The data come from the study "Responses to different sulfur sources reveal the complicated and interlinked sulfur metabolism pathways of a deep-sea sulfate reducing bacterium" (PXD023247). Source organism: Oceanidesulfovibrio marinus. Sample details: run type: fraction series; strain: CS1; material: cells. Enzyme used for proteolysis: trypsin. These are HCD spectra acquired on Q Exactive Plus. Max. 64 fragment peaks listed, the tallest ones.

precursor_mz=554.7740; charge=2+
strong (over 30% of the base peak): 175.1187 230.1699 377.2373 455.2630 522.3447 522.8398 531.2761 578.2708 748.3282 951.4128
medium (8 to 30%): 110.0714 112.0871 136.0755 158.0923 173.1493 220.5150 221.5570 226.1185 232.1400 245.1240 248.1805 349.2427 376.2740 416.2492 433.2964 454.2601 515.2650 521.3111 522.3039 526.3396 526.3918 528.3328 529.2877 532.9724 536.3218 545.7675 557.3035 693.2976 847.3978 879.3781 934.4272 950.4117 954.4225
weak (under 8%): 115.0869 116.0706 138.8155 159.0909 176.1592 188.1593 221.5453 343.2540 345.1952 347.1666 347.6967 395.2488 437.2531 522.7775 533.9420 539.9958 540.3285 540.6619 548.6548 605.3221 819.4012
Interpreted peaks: 175.1187: y1 +R; 578.2708: y5; 693.2976: y6 +D; 416.2492: b1 +[+229.1629]-W; 531.2761: b2 +D; 748.3282: b4 +GC[+57.0215]; 847.3978: b5 +V; 934.4272: b6 +S; 158.0923: y1-17; 245.1240: y2-17; 819.4012: a5; 545.7675: p-18^2+; 112.0871: immonium R-17; 159.0909: immonium W; 230.1699: cleaved tag
Putative IDs:
* [+229.1629]-WDGC[+57.0215]VSR (prob. 98%)
Precursor error: +0.0 ppm
Explained intensity: 43%
Backbone bonds with an ion: 5 of 6
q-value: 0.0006
Neutral mass: 1107.533 Da
Residues whose order the peaks leave open: G3-C4